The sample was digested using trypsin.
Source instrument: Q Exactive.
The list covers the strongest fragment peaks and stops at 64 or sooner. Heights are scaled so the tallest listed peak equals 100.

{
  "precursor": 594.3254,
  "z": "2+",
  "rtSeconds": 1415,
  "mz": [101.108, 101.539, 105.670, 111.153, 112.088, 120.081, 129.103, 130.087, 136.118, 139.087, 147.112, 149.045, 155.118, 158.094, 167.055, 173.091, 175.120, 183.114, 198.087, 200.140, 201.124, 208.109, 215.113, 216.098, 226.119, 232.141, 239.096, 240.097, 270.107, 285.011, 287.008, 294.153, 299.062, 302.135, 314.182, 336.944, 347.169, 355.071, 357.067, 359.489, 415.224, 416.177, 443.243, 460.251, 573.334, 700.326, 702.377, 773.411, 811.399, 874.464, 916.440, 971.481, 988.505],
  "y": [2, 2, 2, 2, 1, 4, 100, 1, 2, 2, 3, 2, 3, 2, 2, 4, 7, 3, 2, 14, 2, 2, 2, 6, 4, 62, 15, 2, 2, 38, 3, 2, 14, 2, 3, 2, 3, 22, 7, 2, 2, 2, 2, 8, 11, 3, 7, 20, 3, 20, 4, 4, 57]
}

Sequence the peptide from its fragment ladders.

The precursor at m/z 594.3254, charge 2+, has a neutral mass of 1186.636 Da.

y ladder as read from the C-terminus, with water plus a proton (19.018) as the base:
y1 175.120: +156.102 = R
y2 232.141: +57.021 = G
y3 347.169: +115.028 = D
y4 460.251: +113.082 = L/I
y5 573.334: +113.083 = L/I
y6 702.377: +129.043 = E
y7 773.411: +71.034 = A
y8 874.464: +101.053 = T
y9 988.505: +114.041 = N
Gap from the last y ion to MH+: 199.14 = possibly A + K (order not shown)

For the b series, read from the N-terminus and start from a proton (1.007):
b2 200.140: +199.133 = possibly A + K (order not shown)
b3 314.182: +114.042 = N
b4 415.224: +101.042 = T

Combined: [199.133 Da]NTAELLDGR. These steps give only the mass of each gap. L stands for leucine or isoleucine, which have the same mass.

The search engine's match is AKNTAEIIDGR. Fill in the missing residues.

199.133: AK, 199.132 by calculation
Whole peptide: calculated 1186.631 Da, measured 1186.636.

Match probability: 99%
Peak identities: y2+ (232.141), y9+ (988.505), y8+ (874.464), y7+ (773.411), b2+ (200.140), y5+ (573.334), y4+ (460.251), y6+ (702.377), y1+ (175.120), internal NT (216.098), y9-NH3+ (971.481), internal TA (173.091), b2-NH3+ (183.114), y3+ (347.169), b3+ (314.182), internal NTAE (416.177), y2-NH3+ (215.113), b4+ (415.224), internal TAE (302.135), imm. K (101.108), y1-NH3+ (158.094), internal NT-H2O (198.087), imm. R-NH3 (112.088)